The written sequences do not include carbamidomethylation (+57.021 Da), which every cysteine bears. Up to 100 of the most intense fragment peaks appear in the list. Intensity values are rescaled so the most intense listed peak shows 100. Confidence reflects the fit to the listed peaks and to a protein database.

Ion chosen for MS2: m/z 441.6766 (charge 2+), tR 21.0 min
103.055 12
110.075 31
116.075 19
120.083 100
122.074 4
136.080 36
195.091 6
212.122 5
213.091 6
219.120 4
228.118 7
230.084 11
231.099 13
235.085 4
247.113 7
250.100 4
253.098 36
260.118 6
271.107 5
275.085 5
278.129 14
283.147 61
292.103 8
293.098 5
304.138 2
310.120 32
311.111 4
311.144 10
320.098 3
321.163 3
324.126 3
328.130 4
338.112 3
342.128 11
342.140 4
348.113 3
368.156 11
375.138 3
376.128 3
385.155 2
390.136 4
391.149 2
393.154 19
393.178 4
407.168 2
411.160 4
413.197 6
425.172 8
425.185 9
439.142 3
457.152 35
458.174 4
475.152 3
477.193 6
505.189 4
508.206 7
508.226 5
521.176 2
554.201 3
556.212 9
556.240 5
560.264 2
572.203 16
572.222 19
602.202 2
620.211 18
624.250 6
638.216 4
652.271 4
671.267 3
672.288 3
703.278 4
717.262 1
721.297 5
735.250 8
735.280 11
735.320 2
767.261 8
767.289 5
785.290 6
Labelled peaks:
231.099 y2 +DP
368.156 y3 +H
425.172 y4 +G
213.091 y4^2
572.222 y5 +M[Oxidation]
735.280 y6 +Y
311.144 b2 +FY
458.174 b3 +M[Oxidation]
767.289 b6 +GHD
407.168 y4-H2O
554.201 y5-H2O
717.262 y6-H2O
375.138 b6-H2O^2
283.147 a2
342.128 internal M[Oxidation]GH
457.152 internal M[Oxidation]GHD
505.189 internal YM[Oxidation]GH
120.083 immonium F
Ranked matches:
1) FYM[Oxidation]GHDP	very high
Modifications: oxidation on M3
Calculated mass: 881.3378 Da
Bonds covered: 6 of 6
Taxon: Mus musculus
Neutral mass: 881.339 Da
Order not shown by the fragments: none

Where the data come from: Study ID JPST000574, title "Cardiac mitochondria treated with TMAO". Species: Mus musculus. Sample conditions: run type: fraction series; material: cardiac mitochondria; extract: SDS-PAGE in-gel tryptic digest. Digestion enzyme: trypsin. MS instrument: TripleTOF 5600.